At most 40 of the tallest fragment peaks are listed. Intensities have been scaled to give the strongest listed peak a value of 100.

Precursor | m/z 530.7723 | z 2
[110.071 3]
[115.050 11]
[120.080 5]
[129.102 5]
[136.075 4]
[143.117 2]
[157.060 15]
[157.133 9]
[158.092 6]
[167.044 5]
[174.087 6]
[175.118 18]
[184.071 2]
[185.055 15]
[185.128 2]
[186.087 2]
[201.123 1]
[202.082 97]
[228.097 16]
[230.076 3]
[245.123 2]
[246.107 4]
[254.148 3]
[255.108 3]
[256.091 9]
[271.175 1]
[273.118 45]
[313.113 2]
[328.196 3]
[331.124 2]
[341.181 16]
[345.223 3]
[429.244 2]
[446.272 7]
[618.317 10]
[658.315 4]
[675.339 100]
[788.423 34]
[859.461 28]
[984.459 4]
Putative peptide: SNALGD[+57.0215]TGLR - good, 90%
Molecular formula: C42H73N15O17 | Precursor error: -0.8 ppm | Intensity explained: 82% | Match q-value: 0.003 | Taxon: Mus musculus | Measured neutral mass: 1059.530 Da | Order taken from the database: S1-N2, G8-L9
Fragment ions: {"157.133": "AL-CO internal", "158.092": "y(1)-NH3", "174.087": "a(2)", "175.118": "y(1)", "184.071": "b(2)-H2O", "185.055": "b(2)-NH3", "185.128": "AL internal", "186.087": "NA internal", "202.082": "b(2)", "230.076": "GD[+57.0215] internal", "245.123": "a(3)", "255.108": "b(3)-H2O", "256.091": "b(3)-NH3", "271.175": "y(2)-NH3", "273.118": "b(3)", "313.113": "GD[+57.0215]T-H2O internal", "328.196": "y(3)-NH3", "331.124": "GD[+57.0215]T internal", "345.223": "y(3)", "429.244": "y(4)-NH3", "446.272": "y(4)", "618.317": "y(5)", "658.315": "y(6)-NH3", "675.339": "y(6)", "788.423": "y(7)", "859.461": "y(8)"}

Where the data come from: Sample origin: Mus musculus. Digestion enzyme: trypsin. The fragmentation method was HCD, and the measurements were made on Q Exactive HF.